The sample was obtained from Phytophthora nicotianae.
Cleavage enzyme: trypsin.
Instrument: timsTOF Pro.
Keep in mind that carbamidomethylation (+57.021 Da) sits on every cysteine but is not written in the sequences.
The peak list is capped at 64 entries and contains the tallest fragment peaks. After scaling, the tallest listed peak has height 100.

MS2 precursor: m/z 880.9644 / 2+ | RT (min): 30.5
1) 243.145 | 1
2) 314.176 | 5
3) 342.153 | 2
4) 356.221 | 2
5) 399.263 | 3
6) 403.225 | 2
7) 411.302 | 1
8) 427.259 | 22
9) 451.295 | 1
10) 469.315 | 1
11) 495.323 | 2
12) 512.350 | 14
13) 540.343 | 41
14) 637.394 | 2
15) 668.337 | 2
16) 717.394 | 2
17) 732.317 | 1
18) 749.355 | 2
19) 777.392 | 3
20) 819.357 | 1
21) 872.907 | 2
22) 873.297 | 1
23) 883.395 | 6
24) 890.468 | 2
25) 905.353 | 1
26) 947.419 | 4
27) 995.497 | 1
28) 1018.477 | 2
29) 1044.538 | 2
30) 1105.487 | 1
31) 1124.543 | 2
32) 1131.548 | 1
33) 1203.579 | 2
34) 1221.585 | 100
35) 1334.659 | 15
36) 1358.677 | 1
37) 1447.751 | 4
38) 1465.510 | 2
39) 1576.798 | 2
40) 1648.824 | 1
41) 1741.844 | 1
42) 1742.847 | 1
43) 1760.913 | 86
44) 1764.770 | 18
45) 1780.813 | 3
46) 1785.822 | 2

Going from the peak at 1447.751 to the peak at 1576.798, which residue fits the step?
A residue mass of 129.043, that of glutamate (E), matches the observed gap of 129.047.

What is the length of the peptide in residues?
Residues: 15.

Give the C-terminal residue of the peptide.
K, that is, lysine.

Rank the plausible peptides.
LAELLPEDYSNLQQK
Reliability: high, 99%

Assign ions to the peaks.
y3+ +QQK (403.23); y6+ +SNL (717.39); y8+ +DY (995.50); y9+ +E (1124.54); y10+ +P (1221.59); y11+ +L (1334.66); y12+ +L (1447.75); y13+ +E (1576.80); b3+ +LAE (314.18); b4+ +L (427.26); b5+ +L (540.34); b6+ +P (637.39); b9+ +EDY (1044.54); b10+ +S (1131.55); b12+ +NL (1358.68); y10-H2O+ (1203.58); a4+ (399.26); a5+ (512.35); precursor+ (1760.91); ELL internal (356.22)

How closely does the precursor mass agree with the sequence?
That is an error of +8.5 ppm, since the calculated m/z is 880.9569.

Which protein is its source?
EF-hand domain-containing protein (L917_16000, W2KG82), residues 125 to 139; number of other genes with the same peptide: 4.

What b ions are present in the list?
b3, b4, b5, b6, b9, b10 and b12.